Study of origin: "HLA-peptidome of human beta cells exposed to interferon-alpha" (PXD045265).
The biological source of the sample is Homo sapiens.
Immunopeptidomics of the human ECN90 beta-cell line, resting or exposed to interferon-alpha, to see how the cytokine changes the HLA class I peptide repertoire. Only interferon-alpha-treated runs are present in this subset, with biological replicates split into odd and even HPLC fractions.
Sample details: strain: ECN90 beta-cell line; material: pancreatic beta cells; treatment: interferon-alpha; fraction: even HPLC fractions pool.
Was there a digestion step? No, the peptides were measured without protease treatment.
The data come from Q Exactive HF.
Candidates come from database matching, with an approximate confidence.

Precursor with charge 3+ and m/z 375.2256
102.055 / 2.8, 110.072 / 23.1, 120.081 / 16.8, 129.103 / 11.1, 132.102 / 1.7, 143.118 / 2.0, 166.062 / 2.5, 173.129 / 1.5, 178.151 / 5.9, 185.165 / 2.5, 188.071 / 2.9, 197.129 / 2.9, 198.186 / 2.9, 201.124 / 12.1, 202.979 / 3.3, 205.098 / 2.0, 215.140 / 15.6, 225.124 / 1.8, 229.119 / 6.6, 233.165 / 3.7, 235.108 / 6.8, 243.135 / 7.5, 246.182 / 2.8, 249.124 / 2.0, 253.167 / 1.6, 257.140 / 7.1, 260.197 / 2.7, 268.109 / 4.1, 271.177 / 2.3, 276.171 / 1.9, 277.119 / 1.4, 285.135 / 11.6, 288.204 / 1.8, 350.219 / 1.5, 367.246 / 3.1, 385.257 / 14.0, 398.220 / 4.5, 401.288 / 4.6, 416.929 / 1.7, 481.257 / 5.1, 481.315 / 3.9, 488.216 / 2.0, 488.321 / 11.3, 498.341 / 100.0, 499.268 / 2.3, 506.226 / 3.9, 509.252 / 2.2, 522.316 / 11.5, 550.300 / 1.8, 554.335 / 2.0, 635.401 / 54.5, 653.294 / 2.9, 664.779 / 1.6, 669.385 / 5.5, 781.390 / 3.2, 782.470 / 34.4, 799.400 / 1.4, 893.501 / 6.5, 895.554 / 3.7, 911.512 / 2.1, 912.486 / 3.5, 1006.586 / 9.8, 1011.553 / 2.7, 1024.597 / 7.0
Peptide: VEIFHPLRL
P(correct): 0.99
Modified residues: none
Monoisotopic mass: 1122.6550 Da
Mass error: +0.0 ppm
Bonds covered: 8 of 8
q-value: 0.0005
Source protein: Mitochondrial fission regulator 2 (MTFR2, Q6P444)
Neutral mass: 1122.655 Da
Peak labels:
- imm E, 102.06
- imm H, 110.07
- imm F, 120.08
- y1, 132.10
- a2, 201.12
- int EI-CO, 215.14
- int EI-H2O, 225.12
- b2, 229.12
- int EI, 243.14
- int FH-CO, 257.14
- y2-NH3, 271.18
- int FH, 285.14
- y2, 288.20
- int PLR, 367.25
- int IFH, 398.22
- y3, 401.29
- y4-NH3, 481.32
- y4, 498.34
- y5, 635.40
- y6, 782.47
- y7, 895.55
- y8-H2O, 1006.59
- y8, 1024.60